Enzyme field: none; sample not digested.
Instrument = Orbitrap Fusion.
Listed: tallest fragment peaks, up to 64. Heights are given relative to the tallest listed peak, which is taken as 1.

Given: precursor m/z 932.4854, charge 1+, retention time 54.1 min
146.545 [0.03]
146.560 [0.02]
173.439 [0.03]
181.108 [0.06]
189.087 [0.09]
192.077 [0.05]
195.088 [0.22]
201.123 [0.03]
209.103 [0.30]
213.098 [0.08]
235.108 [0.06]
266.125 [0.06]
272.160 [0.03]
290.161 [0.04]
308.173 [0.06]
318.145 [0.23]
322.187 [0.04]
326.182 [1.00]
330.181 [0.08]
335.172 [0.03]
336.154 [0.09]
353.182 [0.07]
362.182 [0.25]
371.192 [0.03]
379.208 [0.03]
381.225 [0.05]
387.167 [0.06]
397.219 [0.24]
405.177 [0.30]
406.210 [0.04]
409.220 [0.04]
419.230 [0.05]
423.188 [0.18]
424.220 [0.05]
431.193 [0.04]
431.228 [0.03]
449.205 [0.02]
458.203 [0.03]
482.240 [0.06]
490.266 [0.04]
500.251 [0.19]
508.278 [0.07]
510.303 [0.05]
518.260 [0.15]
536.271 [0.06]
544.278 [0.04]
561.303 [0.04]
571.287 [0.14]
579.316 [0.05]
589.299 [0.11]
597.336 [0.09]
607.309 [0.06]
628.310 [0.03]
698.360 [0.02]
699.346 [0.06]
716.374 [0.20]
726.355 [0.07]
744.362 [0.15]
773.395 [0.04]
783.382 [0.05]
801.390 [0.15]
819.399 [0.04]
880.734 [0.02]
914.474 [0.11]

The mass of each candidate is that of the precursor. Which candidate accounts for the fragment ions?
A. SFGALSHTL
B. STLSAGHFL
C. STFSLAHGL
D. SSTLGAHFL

C (STFSLAHGL).

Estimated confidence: 0.99
Peak assignments:
* 181.108 = int(AH-28)
* 189.087 = b2
* 195.088 = int(HG)
* 201.123 = int(SL)
* 209.103 = int(AH)
* 235.108 = int(FS)
* 266.125 = int(AHG)
* 272.160 = int(SLA)
* 308.173 = y3-18
* 322.187 = int(LAH)
* 326.182 = y3
* 336.154 = b3
* 379.208 = y4-18
* 397.219 = y4
* 405.177 = b4-18
* 409.220 = int(SLAH)
* 419.230 = int(FSLA)
* 423.188 = b4
* 508.278 = a5
* 510.303 = y5
* 518.260 = b5-18
* 536.271 = b5
* 579.316 = a6
* 589.299 = b6-18
* 597.336 = y6
* 607.309 = b6
* 716.374 = a7
* 726.355 = b7-18
* 744.362 = b7
* 773.395 = a8
* 783.382 = b8-18
* 801.390 = b8
* 914.474 = prec-18